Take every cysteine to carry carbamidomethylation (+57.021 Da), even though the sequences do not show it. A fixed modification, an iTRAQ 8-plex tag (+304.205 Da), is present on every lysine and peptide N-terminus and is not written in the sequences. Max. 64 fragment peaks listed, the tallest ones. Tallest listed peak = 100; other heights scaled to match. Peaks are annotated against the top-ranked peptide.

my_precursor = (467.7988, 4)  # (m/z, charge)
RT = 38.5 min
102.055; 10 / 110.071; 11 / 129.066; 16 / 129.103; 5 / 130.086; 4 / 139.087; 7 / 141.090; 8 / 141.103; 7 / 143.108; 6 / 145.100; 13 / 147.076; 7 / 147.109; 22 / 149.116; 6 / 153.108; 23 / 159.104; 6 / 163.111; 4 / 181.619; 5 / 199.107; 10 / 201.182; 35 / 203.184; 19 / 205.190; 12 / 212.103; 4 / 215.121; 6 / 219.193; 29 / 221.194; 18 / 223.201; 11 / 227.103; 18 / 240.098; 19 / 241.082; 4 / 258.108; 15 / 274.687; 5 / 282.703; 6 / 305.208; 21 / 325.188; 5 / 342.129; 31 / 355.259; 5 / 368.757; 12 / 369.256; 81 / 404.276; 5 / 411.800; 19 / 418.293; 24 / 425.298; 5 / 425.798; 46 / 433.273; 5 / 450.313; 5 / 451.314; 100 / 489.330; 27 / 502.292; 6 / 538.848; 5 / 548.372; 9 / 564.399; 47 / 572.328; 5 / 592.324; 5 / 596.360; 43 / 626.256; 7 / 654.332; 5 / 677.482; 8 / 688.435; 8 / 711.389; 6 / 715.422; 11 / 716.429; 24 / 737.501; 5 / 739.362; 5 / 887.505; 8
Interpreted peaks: {"451.314": "y(1) +K", "564.399": "y(2) +L", "282.703": "y(2)^2", "677.482": "y(3) +I", "737.501": "b(1) +K", "369.256": "b(1)^2", "425.798": "b(2)^2 +I", "538.848": "b(4)^2 +PE", "596.360": "b(5)^2 +D", "342.129": "int. PED", "102.055": "imm E", "305.208": "tag ion"}
Peptide call: KIPEDILK (high)
Mods: only the fixed ones
Chemical formula: C65[13C]21H150N19[15N]3O22
Theoretical neutral mass: 1867.1911 Da
Share of listed intensity explained: 41%
Bond coverage: 6 of 7
Source protein: Golgi-resident adenosine 3',5'-bisphosphate 3'-phosphatase (BPNT2, A0A452ECI8)
Residues: 149-156
Order not fixed by the main ion series: P3-E4

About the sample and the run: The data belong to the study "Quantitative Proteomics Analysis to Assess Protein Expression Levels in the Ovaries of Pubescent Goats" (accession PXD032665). The sample comes from Capra hircus. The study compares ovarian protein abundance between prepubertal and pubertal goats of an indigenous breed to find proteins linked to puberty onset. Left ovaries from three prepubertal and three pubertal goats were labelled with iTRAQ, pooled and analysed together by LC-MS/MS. Peptides were produced with trypsin as the protease. MS used: Q Exactive HF.